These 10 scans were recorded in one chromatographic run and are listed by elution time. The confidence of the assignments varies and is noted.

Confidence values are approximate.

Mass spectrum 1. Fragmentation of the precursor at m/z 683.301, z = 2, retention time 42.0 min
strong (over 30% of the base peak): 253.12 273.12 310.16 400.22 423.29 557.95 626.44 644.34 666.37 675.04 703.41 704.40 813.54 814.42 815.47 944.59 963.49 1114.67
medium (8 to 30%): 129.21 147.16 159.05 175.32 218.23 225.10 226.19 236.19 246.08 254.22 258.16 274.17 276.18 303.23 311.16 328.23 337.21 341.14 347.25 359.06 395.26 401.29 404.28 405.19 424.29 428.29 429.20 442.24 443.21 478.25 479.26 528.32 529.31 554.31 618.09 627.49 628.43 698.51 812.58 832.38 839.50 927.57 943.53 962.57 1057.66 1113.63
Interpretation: TGNMMQPQMAEK, confident
Share of listed intensity explained: 15%; Bond coverage: 8 of 11
Fragment matches: 703.41 [y6], 273.12 [b3], 478.25 [y4], 347.25 [y3], 962.57 [y8], 159.05 [b2], 276.18 [y2], 147.16 [y1], 404.28 [b4], 258.16 [y2-H2O]

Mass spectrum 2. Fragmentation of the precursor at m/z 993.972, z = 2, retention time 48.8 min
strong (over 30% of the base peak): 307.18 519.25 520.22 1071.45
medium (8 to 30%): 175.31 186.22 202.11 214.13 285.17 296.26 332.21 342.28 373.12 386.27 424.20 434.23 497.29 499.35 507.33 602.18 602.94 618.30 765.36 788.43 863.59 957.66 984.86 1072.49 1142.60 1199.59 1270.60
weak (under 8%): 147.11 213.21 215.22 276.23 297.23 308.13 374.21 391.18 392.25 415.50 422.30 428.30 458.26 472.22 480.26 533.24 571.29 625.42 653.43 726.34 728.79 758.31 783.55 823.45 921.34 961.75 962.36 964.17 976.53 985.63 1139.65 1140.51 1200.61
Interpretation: VSQAM[Oxidation]IAAGAPADC[Carbamidomethyl]EPQVR, confident
Share of listed intensity explained: 24%; Bond coverage: 7 of 18
Fragment matches: 1071.45 [y9], 499.35 [y4], 788.43 [y6 or b8], 1199.59 [y11 or b13], 175.31 [y1], 618.30 [a6], 1270.60 [y12], 386.27 [b4], 984.86 [precursor-H2O 2+], 1142.60 [y10], 1072.49 [y9 13C], 533.24 [b5]

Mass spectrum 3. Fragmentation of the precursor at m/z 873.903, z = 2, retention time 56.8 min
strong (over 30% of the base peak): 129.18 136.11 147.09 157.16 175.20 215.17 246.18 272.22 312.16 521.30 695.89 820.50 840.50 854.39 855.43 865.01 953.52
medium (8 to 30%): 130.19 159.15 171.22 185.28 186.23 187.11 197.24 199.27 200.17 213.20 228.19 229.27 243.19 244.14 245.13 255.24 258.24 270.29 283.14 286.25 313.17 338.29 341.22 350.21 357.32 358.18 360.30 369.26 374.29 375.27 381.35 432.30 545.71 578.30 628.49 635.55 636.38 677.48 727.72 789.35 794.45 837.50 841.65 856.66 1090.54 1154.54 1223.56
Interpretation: WINDGAHIYVC[Carbamidomethyl]GDAR, confident
Share of listed intensity explained: 31%; Bond coverage: 7 of 14
Fragment matches: 246.18 [y2], 175.20 [y1], 840.50 [y7], 272.22 [a2], 865.01 [precursor-H2O 2+], 953.52 [y8], 136.11 [Imm-Y], 157.16 [y1-H2O], 228.19 [y2-H2O], 578.30 [y5], 677.48 [y6], 1090.54 [y9], 841.65 [y7 13C], 794.45 [b7]

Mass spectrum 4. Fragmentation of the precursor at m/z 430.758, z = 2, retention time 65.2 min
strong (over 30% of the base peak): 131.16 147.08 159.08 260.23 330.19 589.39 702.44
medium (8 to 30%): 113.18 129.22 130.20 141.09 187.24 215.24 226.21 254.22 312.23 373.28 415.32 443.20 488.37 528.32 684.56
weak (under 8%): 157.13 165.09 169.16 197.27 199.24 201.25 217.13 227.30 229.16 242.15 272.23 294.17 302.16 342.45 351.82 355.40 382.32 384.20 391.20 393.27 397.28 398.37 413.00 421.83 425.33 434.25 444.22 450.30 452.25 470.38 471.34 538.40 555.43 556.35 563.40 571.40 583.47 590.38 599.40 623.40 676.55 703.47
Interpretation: GTLTDLLK, confident
Share of listed intensity explained: 58%; Bond coverage: 5 of 7
Fragment matches: 589.39 [y5], 702.44 [y6], 131.16 [a2], 260.23 [y2], 159.08 [b2], 147.08 [y1], 488.37 [y4], 373.28 [y3 or b4], 129.22 [y1-H2O], 130.20 [y1-NH3], 254.22 [b3-H2O], 141.09 [b2-H2O], 571.40 [y5-H2O], 703.47 [y6 13C], 590.38 [y5 13C], 272.23 [b3]

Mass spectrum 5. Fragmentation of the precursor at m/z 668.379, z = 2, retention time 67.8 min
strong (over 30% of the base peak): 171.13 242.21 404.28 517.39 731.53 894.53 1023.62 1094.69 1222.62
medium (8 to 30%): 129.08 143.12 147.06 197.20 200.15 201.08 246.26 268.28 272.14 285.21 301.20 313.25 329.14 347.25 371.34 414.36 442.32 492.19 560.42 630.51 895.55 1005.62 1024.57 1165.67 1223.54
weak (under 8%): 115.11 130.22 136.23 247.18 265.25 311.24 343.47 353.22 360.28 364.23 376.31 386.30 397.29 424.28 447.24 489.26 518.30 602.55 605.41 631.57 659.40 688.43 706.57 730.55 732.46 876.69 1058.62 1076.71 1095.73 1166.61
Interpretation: IGAAEYTILGTVK, confident
Share of listed intensity explained: 78%; Bond coverage: 12 of 12
Fragment matches: 171.13 [b2], 894.53 [y8], 242.21 [b3], 731.53 [y7], 1023.62 [y9], 404.28 [y4], 517.39 [y5], 1222.62 [y12], 1094.69 [y10], 630.51 [y6], 285.21 [a4], 143.12 [a2], 313.25 [b4], 1165.67 [y11], 347.25 [y3], 147.06 [y1], 129.08 [y1-H2O], 414.36 [a5], 442.32 [b5], 1005.62 [y9-H2O], 1223.54 [y12 13C], 1024.57 [y9 13C], 895.55 [y8 13C], 246.26 [y2], 732.46 [y7 13C], 518.30 [y5 13C], 386.30 [y4-H2O], 688.43 [b7-H2O], 1076.71 [y10-H2O], 136.23 [Imm-Y], 876.69 [y8-H2O], 1166.61 [y11 13C], 631.57 [y6 13C], 1095.73 [y10 13C], 605.41 [b6], 424.28 [b5-H2O], 659.40 [precursor-H2O 2+]

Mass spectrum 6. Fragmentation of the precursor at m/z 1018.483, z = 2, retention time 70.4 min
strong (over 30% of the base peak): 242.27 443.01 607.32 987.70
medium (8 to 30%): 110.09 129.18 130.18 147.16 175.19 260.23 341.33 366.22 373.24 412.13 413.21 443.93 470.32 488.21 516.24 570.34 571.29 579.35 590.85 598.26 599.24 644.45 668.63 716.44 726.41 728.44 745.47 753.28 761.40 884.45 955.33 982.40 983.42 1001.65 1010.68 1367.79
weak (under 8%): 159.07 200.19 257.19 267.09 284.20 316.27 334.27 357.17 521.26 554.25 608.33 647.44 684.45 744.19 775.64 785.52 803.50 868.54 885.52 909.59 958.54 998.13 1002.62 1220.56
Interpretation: [Gln->pyro-Glu]-QIAQMEDEAQAAVFSSTVK, leaning
Fragment matches: 147.16 [y1], 129.18 [y1-H2O], 982.40 [b9-NH3], 909.59 [y9], 684.45 [b6], 1220.56 [y12-NH3], 521.26 [y5]

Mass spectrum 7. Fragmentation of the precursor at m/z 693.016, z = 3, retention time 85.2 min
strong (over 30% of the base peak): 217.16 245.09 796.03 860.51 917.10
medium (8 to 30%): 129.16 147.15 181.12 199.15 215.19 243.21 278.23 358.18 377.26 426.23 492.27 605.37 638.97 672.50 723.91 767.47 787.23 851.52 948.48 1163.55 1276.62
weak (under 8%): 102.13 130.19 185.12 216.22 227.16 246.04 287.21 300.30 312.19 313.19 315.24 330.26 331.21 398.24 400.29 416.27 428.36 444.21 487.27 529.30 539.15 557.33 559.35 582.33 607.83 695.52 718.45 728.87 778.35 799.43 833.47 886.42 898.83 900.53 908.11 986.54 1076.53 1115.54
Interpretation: DEIEGSGILSKDDIIDVMK, confident
Share of listed intensity explained: 74%; Bond coverage: 17 of 18
Fragment matches: 245.09 [b2], 860.51 [y16 2+], 796.03 [y15 2+], 217.16 [a2], 917.10 [y17 2+], 278.23 [y2], 1163.55 [y10], 377.26 [y3], 358.18 [b3], 492.27 [y4], 638.97 [y11 2+], 948.48 [y8], 147.15 [y1], 767.47 [y14 2+], 723.91 [y13 2+], 129.16 [y1-H2O], 1276.62 [y11], 605.37 [y5], 426.23 [y11 3+], 1076.53 [y9], 718.45 [y6], 833.47 [y7], 582.33 [y10 2+], 330.26 [a3], 695.52 [y12 2+], 487.27 [b4], 908.11 [y17-H2O 2+], 900.53 [b17 2+], 227.16 [b2-H2O]

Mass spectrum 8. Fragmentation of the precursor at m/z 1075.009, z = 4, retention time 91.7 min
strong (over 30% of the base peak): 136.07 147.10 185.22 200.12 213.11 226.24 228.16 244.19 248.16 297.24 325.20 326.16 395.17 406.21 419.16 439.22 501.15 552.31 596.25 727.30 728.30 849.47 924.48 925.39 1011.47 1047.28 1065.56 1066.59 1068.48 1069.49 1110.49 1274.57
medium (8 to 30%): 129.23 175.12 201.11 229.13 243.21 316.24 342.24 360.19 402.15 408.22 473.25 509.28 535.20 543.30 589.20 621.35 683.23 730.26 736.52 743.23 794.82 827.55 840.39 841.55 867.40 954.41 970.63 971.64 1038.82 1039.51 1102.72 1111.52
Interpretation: VILTGDHITDSTSSQDEYNQPQVNISLDSAGGNIMSNFTK, fairly confident
Share of listed intensity explained: 39%; Bond coverage: 15 of 39
Fragment matches: 727.30 [y6], 1068.48 [y10], 596.25 [y5], 1069.49 [y10 13C], 185.22 [a2], 213.11 [b2], 1047.28 [y20 2+], 728.30 [y6 13C], 1011.47 [y9], 849.47 [b8], 147.10 [y1], 136.07 [Imm-Y], 248.16 [y2], 395.17 [y3], 1065.56 [b10], 840.39 [y7], 954.41 [y8], 509.28 [y4], 736.52 [b7], 535.20 [y10 2+]

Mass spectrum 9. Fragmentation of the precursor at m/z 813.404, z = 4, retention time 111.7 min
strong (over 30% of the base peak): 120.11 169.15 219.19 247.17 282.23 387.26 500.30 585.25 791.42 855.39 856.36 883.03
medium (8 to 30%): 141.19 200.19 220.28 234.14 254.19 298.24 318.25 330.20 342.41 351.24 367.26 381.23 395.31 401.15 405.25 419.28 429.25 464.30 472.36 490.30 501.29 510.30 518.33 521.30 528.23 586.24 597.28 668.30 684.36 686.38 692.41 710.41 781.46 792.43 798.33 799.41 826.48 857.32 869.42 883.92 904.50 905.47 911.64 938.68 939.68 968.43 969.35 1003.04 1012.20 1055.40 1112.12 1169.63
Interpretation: FVASLPALIDSIEQDGHTC[Carbamidomethyl]NLIGNVGFM[Oxidation]SK at M+1, fairly confident
Share of listed intensity explained: 61%; Bond coverage: 16 of 29
Fragment matches: 219.19 [a2], 855.39 [y8], 585.25 [y5], 247.17 [b2], 120.11 [Imm-F], 791.42 [b15-H2O 2+], 500.30 [b5-H2O], 856.36 [y8 13C], 387.26 [b4-H2O], 968.43 [y9], 510.30 [y4-H2O], 684.36 [y6], 318.25 [b3], 781.46 [b8-H2O or y7-NH3], 798.33 [y7], 518.33 [b5], 586.24 [y5 13C], 405.25 [b4], 381.23 [y3], 490.30 [a5], 528.23 [y4], 686.38 [b7], 597.28 [b6-H2O], 1169.63 [y21 2+], 969.35 [y9 13C], 234.14 [y2], 1012.20 [y18 2+], 1112.12 [y20 2+], 501.29 [b5-H2O 13C]

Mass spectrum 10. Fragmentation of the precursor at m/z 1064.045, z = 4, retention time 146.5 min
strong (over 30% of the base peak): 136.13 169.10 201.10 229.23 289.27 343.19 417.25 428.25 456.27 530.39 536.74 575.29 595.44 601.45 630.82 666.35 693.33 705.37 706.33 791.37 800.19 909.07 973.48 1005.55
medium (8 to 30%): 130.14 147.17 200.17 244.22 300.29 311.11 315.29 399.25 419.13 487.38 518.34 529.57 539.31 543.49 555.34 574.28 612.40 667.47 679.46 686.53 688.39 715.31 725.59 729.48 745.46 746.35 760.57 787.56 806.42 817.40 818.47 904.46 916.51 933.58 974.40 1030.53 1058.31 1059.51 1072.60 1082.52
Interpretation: DLNIVGM[Oxidation]DVVEVAPAYDQSEITALAAATLALEM[Oxidation]LYIQAAK, leaning or DLNIVGM[Oxidation]DVVEVSPAYDQSEITALAAATLALEMLYIQAAK, doubtful
Fragment matches under the best match: 343.19 [b3], 456.27 [b4], 417.25 [y4], 229.23 [b2], 530.39 [y5], 973.48 [b9], 693.33 [y6], 201.10 [a2], 289.27 [y3], 136.13 [Imm-Y], 686.53 [b13 2+], 555.34 [b5], 399.25 [y4-H2O], 130.14 [y1-NH3], 974.40 [b9 13C], 1082.52 [y9], 806.42 [y7], 147.17 [y1], 612.40 [b6], 1072.60 [b10], 315.29 [a3], 200.17 [y2-H2O]

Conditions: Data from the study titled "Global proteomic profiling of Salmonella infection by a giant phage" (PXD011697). Sample details: organism: Salmonella enterica serovar Typhimurium; material: cells; medium: M9CA medium with glucose. The digesting enzyme was trypsin. Data acquired on Orbitrap Fusion Lumos. The fragment scans are low resolution (about ±0.5 m/z).